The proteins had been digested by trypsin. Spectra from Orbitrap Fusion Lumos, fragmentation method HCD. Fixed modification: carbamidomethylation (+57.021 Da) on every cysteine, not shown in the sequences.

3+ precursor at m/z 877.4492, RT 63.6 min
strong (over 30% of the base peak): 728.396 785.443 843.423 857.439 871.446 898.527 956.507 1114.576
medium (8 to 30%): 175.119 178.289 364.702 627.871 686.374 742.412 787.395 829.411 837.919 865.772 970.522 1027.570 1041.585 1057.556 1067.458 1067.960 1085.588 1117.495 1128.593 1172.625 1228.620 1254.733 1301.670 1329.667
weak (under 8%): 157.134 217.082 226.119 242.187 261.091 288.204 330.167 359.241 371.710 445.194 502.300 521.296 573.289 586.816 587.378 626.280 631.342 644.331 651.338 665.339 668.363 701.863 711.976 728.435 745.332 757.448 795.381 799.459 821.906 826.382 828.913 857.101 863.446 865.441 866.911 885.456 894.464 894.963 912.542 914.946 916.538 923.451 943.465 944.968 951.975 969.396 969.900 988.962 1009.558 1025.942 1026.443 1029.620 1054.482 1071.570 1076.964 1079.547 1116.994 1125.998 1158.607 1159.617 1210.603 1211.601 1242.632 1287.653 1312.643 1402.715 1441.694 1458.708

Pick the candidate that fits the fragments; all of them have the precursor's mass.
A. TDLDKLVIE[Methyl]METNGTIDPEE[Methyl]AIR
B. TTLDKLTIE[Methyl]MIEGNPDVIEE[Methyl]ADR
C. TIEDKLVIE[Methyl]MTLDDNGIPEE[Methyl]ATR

TDLDKLVIE[Methyl]METNGTIDPEE[Methyl]AIR, labeled A. A count of matched b and y ions gives 37 for A, 2 for B and 4 for C.

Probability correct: 85%
Explained peaks:
y1	175.12
y2	288.20
y3	359.24
y4	502.30
y5	631.34
y6	728.40
y6++	364.70
y7	843.42
y8	956.51
y9	1057.56
y10	1114.58
y11	1228.62
y12	1329.67
y12++	665.34
y13	1458.71
y14++	795.38
y15++	866.91
y16++	923.45
b2	217.08
b3	330.17
b4	445.19
b5	573.29
b6	686.37
b7	785.44
b8	898.53
b9	1041.59
b9++	521.30
b10	1172.63
b10++	586.82
b11	1301.67
b11++	651.34
b12	1402.72
b12++	701.86
b14++	787.40
b15++	837.92
b16++	894.46
b17++	951.98
y11-H2O	1210.60
y11-NH3	1211.60
y12-NH3	1312.64
y13-NH3	1441.69
y16-NH3++	914.95
b6-H2O	668.36
b15-H2O++	828.91
b15-NH3++	829.41
b16-H2O++	885.46
b17-NH3++	943.47
a7	757.45
parent-H2O+++	871.45
internal KL	242.19
internal ME	261.09
b16++ iso1	894.96